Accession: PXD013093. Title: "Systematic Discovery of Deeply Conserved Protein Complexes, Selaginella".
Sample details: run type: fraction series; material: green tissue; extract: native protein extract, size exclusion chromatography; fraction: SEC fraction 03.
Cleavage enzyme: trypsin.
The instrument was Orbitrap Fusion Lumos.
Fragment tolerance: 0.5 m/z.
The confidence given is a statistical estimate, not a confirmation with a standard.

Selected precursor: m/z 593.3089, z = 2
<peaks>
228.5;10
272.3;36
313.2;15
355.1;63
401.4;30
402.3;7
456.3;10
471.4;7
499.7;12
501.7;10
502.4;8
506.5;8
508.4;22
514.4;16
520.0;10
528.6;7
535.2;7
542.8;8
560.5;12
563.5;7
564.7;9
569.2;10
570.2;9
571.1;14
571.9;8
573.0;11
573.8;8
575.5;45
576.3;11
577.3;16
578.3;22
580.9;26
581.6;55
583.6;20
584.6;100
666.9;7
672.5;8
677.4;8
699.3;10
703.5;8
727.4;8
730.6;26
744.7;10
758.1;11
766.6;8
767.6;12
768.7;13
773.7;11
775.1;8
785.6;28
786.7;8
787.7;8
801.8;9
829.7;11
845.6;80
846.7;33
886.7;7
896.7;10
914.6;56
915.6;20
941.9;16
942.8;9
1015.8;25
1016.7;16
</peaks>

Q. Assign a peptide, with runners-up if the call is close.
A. GLGLDDTLEPR, 0.99

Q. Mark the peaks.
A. y2 at 272.3 | y3 at 401.4 | y3 isotope at 402.3 | b5 at 456.3 | y9^2+ at 508.4 | y4 at 514.4 | p-H2O^2+ at 584.6 | b7 at 672.5 | y6 at 730.6 | b8-H2O at 767.6 | b8 at 785.6 | b8 isotope at 786.7 | y7 at 845.6 | y7 isotope at 846.7 | a9 at 886.7 | b9-H2O at 896.7 | b9 at 914.6 | b9 isotope at 915.6 | y9 at 1015.8 | y9 isotope at 1016.7

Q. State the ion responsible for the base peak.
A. m/z 584.6 is labelled p-H2O^2+, which refers to the whole peptide after loss of water.

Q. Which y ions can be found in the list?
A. y2, y3, y4, y6, y7 and y9.